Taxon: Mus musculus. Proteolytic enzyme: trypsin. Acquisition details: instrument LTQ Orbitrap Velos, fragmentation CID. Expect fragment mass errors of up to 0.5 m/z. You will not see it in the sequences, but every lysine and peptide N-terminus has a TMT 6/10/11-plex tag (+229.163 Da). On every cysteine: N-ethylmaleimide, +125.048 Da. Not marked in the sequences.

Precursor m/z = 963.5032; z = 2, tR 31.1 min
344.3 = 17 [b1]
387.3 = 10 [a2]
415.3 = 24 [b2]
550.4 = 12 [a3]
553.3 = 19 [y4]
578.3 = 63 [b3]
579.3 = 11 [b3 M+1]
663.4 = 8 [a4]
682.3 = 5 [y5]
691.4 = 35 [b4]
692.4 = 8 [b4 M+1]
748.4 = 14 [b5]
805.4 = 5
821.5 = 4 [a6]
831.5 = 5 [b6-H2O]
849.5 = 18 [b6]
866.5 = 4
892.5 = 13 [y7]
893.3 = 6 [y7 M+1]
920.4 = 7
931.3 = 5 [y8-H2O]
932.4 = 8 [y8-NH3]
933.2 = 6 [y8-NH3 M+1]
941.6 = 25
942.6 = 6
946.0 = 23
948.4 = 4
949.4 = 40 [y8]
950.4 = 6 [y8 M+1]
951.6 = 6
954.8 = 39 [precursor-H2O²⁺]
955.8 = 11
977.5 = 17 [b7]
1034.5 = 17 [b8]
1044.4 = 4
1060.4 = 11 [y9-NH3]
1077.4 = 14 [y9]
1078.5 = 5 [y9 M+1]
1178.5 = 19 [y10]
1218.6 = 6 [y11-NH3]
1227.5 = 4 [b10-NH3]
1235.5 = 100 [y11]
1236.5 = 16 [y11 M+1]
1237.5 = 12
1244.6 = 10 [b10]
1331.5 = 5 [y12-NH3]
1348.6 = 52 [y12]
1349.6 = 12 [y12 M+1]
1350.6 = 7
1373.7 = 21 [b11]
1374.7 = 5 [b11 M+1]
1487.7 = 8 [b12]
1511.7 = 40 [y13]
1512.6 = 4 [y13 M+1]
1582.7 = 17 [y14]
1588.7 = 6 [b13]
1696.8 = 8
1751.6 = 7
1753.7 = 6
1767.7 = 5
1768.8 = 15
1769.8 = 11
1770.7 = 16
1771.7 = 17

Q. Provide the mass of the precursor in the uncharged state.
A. 1924.992 Da = 2 × (m/z − 1.00728).

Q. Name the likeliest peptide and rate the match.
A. NAYIGTQGPLENTYR [99%]

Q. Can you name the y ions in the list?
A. y4, y5, y7, y8, y9, y10, y11, y12, y13 and y14.

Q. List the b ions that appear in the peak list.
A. b1, b2, b3, b4, b5, b6, b7, b8, b10, b11, b12 and b13.

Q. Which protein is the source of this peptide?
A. Tyrosine-protein phosphatase non-receptor type 9 (Ptpn9, O35239), residues 370 to 384.